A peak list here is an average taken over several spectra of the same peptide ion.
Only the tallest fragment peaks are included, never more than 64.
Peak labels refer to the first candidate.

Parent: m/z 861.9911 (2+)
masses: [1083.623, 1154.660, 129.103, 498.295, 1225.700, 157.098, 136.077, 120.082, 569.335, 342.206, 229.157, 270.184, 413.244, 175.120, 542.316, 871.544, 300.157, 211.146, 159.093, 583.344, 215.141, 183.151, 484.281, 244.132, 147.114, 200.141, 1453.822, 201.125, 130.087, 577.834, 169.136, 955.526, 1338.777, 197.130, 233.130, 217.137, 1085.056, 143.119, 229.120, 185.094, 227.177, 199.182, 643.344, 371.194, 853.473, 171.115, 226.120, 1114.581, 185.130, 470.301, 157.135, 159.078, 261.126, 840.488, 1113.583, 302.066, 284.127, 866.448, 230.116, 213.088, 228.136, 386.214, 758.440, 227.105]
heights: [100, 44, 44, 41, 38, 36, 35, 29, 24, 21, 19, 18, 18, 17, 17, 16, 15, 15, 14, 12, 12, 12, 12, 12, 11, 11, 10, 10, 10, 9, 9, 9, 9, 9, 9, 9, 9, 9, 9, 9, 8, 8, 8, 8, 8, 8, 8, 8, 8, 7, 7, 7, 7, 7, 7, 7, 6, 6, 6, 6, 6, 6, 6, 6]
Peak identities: y1 +K 147.114, y7 871.544, y9 +PD 1083.623, y9(2+) 542.316, y10 +A 1154.660, y10(2+) 577.834, y11 +A 1225.700, y12 +L 1338.777, y13 +D 1453.822, b1 +[+43.0058]-L 157.098, b2 +L 270.184, b4 +DL 498.295, b5 +A 569.335, y1-NH3 130.087, a1 129.103, a4 470.301, LA-CO internal 157.135, PD-CO internal 185.094, LA internal 185.130, II-CO internal 199.182, LD-CO internal 201.125, PD internal 213.088, II internal 227.177, LD internal 229.120, APD internal 284.127, DLA internal 300.157, LDL internal 342.206, DLAA internal 371.194, LDLA internal 413.244
Candidate: [+43.0058]-LLDLAAPDIIVRNEK
P(correct): 0.99
PTMs: carbamylation on the N-terminus
Molecular formula: C76H131N21O24
Calculated mass: 1721.9676 Da
Explained intensity: 60%
Cleavages seen: 8 of 14
Protein: DNA-directed RNA polymerase subunit beta' (rpoC, P0A8T7)
Protein positions: 282-296
Taxon: Escherichia coli
Order not fixed by the main ion series: P7-D8, I9-E14

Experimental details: Sample: Escherichia coli. Ions fragmented via HCD.